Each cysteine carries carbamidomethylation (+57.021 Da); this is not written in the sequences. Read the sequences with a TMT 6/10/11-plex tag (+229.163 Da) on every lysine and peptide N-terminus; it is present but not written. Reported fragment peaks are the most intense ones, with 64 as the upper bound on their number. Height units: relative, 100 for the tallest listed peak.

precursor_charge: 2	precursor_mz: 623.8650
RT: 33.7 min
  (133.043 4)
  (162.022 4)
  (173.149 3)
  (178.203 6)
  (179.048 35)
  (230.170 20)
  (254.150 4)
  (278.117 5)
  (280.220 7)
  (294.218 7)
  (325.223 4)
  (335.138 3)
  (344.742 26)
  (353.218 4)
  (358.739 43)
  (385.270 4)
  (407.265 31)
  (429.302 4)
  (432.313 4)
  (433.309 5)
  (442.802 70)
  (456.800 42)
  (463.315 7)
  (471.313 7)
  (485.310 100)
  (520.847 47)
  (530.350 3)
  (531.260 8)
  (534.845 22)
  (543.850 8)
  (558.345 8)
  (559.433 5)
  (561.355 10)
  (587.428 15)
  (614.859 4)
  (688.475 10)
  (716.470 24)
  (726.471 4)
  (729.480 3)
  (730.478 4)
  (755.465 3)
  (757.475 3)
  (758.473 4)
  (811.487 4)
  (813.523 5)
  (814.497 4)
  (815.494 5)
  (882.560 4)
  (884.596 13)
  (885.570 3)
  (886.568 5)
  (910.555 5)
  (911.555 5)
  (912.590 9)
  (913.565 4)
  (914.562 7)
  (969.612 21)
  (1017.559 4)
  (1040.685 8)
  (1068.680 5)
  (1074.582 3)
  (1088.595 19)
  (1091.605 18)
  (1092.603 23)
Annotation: 179.05 y1, 278.12 y2, 335.14 y3, 531.26 y5, 587.43 b1, 716.47 b2, 813.52 b3, 912.59 b4, 456.80 b4^2, 969.61 b5, 485.31 b5^2, 1068.68 b6, 534.85 b6^2, 559.43 a1, 688.48 a2, 884.60 a4, 1040.69 a6, 614.86 precursor-18^2, 254.15 PVG internal, 353.22 PVGV internal, 133.04 immonium C(cam), 230.17 tag ion
Putative IDs:
#1 KEPVGVC [0.99]
Calculated mass: 1245.7157 Da
Mass error: -0.2 ppm
Explained intensity: 45%
Bond coverage: 6 of 6
Source protein: Cytosolic 10-formyltetrahydrofolate dehydrogenase (Aldh1l1, Q8R0Y6)
Residues: 561-567
Measured neutral mass: 1245.715 Da

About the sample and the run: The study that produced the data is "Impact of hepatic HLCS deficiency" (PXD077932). The biological material was derived from Mus musculus. Study of how liver-specific loss of the biotin ligase Hlcs, which removes all biotin-dependent carboxylation, changes the liver proteome. Livers of 24 h fasted Hlcs floxed mice injected with eGFP (control) or iCre virus were pooled in one TMT 10-plex set and fractionated into 24 fractions. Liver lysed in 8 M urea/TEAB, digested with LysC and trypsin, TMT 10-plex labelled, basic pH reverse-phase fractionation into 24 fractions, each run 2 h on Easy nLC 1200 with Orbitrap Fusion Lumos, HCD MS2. Recorded for this sample: run type: fraction series; material: liver; genotype: Hlcs floxed; time: 24 h fasted; tmt mix: eGFP-injected control and iCre-injected Hlcs liver knockout; fraction: 3. Protease for the digest: trypsin. Instrument = Orbitrap Fusion Lumos; fragmentation = HCD.